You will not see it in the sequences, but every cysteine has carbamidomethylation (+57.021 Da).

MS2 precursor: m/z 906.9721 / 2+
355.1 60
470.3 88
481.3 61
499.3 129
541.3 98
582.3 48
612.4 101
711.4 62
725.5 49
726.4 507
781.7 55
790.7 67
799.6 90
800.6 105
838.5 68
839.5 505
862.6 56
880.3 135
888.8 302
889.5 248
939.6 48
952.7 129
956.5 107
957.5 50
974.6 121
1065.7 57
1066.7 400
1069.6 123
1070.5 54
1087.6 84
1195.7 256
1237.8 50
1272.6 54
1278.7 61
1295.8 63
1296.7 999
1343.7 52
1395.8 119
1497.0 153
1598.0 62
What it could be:
#1 SQTTVTENIINAADSLK[Label:13C(6)15N(2)] (firm)
Modified residues: a heavy SILAC label on K17
Calculated mass: 1811.9356 Da
Precursor error: -3.3 ppm
Share of listed intensity explained: 73%
Source protein: D-3-phosphoglycerate dehydrogenase (serA, A0A0H3KDB7)
Residues: 53-69
Species: Staphylococcus aureus
Residues the ladder does not order: S1-Q2, D14-K17
Annotation:
- y4, 470.3
- y5, 541.3
- y6, 612.4
- y7, 726.4
- y8, 839.5
- y9, 952.7
- y10, 1066.7
- y11, 1195.7
- y12, 1296.7
- y13, 1395.8
- y14, 1497.0
- y15, 1598.0
- y15(2+), 799.6
- b9, 974.6
- b10, 1087.6
- b12, 1272.6
- b13, 1343.7
- y12-H2O, 1278.7
- y15-H2O(2+), 790.7
- b5-H2O, 499.3
- b9-H2O, 956.5
- b10-H2O, 1069.6

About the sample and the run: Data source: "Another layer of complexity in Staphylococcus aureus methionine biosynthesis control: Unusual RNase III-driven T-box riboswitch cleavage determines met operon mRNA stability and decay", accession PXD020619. Biological source: Staphylococcus aureus subsp. aureus str. Newman. Experimental condition: strain: Newman; material: cells; medium: chemically defined medium without methionine; treatment: methionine addition after methionine deprivation; dose: 10 mM methionine. The sample was digested using trypsin. Fragment masses are of low resolution, good to about 0.5 m/z.